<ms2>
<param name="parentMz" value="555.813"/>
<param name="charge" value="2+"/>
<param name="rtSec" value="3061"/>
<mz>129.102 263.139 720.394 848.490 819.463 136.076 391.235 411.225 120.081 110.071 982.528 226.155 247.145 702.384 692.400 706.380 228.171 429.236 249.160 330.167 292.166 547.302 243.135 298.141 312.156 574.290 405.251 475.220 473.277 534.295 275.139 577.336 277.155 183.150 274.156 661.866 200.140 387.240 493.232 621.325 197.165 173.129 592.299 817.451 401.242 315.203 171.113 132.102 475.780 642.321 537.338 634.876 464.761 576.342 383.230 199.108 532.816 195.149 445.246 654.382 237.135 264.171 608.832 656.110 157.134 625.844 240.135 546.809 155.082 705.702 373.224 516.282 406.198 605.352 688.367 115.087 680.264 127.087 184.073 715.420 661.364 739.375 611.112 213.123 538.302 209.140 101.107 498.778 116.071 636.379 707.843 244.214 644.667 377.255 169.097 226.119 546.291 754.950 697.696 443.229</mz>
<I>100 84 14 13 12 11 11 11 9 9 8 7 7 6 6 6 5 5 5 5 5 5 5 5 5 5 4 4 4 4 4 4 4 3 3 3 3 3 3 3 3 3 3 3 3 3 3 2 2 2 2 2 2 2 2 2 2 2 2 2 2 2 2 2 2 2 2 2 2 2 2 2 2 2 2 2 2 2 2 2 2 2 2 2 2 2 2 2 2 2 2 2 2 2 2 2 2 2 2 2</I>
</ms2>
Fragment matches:
101.107 → a1+
120.081 → Imm-F
136.076 → Imm-Y
226.155 → int(KP)
228.171 → int(VK)
243.135 → int(LE)
249.160 → int(YL-CO)
263.139 → y2+
264.171 → a2+
274.156 → b2-H2O+
275.139 → b2-NH3+
277.155 → int(YL)
292.166 → b2+
312.156 → int(LES-H2O)
315.203 → int(SVK)
330.167 → int(LES)
373.224 → y3-H2O+
377.255 → a3+
387.240 → b3-H2O+
391.235 → y3+
405.251 → b3+
406.198 → int(YLE)
429.236 → int(LESV)
464.761 → b8-NH3++
473.277 → b8++
493.232 → int(YLES)
516.282 → b4-H2O+
534.295 → b4+
546.809 → prec-H2O++
547.302 → prec-NH3++
577.336 → y5+
621.325 → b5+
688.367 → y6-H2O+
692.400 → a6+
702.384 → b6-H2O+
706.380 → y6+
720.394 → b6+
819.463 → y7+
848.490 → b7+
982.528 → y8+
Best hit: KYLESVKPF (confidence 99%)
Modifications: none; Monoisotopic mass: 1109.6121 Da; Matched intensity: 53%; Backbone bonds with an ion: 8 of 8; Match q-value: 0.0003; Neutral mass: 1109.611 Da; Residues whose order the peaks leave open: none

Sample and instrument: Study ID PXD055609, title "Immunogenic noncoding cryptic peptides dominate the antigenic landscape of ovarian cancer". Taxonomy: Homo sapiens. The study asks whether HLA class I presents immunogenic cryptic peptides from noncoding genomic regions in ovarian cancer. HLA-I immunopeptidomics combined with RNA sequencing was applied to five metastatic ovarian tumors, and prioritized cryptic peptides were tested for stimulation of autologous CD8+ T cells. The sample: clinical group: metastatic ovarian cancer; extract: HLA class I immunopeptidome. No protease was added before measurement. Run on Orbitrap Eclipse, fragmented with HCD.